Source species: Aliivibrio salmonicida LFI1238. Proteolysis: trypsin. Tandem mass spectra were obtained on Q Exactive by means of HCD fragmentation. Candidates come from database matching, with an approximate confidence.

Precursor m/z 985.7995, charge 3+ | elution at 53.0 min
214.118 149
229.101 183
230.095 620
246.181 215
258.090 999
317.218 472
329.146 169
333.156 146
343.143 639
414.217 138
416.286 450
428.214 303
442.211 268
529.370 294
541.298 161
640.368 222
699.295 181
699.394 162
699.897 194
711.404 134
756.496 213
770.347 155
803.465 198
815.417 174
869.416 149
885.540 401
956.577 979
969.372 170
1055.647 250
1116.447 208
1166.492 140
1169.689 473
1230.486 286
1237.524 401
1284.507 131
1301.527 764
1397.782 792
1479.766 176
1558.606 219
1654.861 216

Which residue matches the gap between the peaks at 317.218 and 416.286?
The interval measures 99.068 and matches valine (V), residue mass 99.068.

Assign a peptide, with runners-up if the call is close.
- GQFSM(ox)EFSHYAPC(cam)PMNVAEQVIVAVK [0.99]

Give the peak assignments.
y2 at 246.181 | y3 at 317.218 | y4 at 416.286 | y5 at 529.370 | y7 at 756.496 | y8 at 885.540 | y9 at 956.577 | y10 at 1055.647 | y11 at 1169.689 | y13 at 1397.782 | y13++ at 699.394 | y15 at 1654.861 | b3 at 333.156 | b10 at 1230.486 | b11 at 1301.527 | b13 at 1558.606 | b10-CH4SO at 1166.492 | b11-CH4SO at 1237.524 | b11-NH3 at 1284.507 | internal NV at 214.118 | internal PM at 229.101 | internal PC(cam)-CO at 230.095 | internal PC(cam) at 258.090 | internal AEQ at 329.146 | internal PMN at 343.143 | internal VAEQ at 428.214 | internal PMNV at 442.211 | internal PC(cam)PMNV at 699.295 | y13++ 13C at 699.897